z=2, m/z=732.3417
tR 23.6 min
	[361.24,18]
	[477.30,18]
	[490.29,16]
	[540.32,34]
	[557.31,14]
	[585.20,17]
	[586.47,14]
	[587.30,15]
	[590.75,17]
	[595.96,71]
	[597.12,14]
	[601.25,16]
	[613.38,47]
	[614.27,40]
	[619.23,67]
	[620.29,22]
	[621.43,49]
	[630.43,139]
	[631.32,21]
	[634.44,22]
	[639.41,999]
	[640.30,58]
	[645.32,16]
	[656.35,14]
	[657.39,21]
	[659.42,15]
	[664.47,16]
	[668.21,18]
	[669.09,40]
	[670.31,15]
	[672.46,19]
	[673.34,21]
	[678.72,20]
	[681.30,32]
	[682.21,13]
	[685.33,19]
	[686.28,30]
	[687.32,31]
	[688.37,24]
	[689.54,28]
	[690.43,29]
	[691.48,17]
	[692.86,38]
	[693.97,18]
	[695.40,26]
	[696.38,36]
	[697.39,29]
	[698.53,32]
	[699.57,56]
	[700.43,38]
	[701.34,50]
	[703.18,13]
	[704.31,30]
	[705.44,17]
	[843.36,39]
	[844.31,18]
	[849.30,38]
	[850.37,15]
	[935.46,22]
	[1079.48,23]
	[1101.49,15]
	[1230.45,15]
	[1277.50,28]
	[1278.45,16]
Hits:
1) SVPTGSGYTHSNEK | 99%
Modified residues: none
Elemental formula: C61H94N18O24
Calculated monoisotopic mass: 1462.6688 Da
Precursor mass error: +0.0 ppm
Explained intensity: 45%
Cleavages seen: 3 of 13
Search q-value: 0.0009
Taxon: Trypanosoma cruzi
Assigned peaks: y10++ at 540.32; y12-H2O++ at 630.43; y12++ at 639.41; y8 at 935.46; y10 at 1079.48; y12 at 1277.50; y12 isotope at 1278.45

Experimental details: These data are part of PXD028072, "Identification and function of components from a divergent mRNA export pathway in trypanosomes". The sample was obtained from Trypanosoma cruzi Dm28c. For digestion, trypsin was used. Measured on LTQ Orbitrap XL ETD. Expect fragment mass errors of up to 0.5 m/z.